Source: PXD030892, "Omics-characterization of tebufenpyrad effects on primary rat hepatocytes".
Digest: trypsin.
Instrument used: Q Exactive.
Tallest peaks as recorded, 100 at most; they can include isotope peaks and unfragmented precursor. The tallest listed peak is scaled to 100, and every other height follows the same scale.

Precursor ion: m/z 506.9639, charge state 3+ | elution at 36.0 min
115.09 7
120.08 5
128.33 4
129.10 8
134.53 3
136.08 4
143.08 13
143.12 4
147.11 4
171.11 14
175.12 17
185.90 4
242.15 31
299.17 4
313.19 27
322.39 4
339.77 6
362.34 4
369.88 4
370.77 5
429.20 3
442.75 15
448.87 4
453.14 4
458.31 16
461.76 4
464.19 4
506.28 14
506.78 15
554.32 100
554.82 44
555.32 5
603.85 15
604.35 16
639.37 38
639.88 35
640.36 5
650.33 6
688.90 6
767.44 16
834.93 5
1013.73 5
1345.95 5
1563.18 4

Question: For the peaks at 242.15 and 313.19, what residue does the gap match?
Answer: For a gap of 71.04, the match is alanine (A), with residue mass 71.04.

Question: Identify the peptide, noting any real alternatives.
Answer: AAVAVPSRPPDAVLR [very strong]

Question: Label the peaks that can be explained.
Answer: y1 (175.12), y4 (458.31), y7 (767.44), y10^2 (554.32), y11^2 (603.85), y12^2 (639.37), y13^2 (688.90), b2 (143.08), b3 (242.15), b4 (313.19), a2 (115.09), internal-AV-28 (143.12), internal-AV (171.11), internal-PSRPPD (650.33), y10^2 13C (554.82), y11^2 13C (604.35), y12^2 13C (639.88)

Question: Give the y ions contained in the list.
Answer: y1, y4, y7, y10, y11, y12 and y13.

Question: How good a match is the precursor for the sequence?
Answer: The error is +1.4 ppm relative to the theoretical m/z of 506.9632.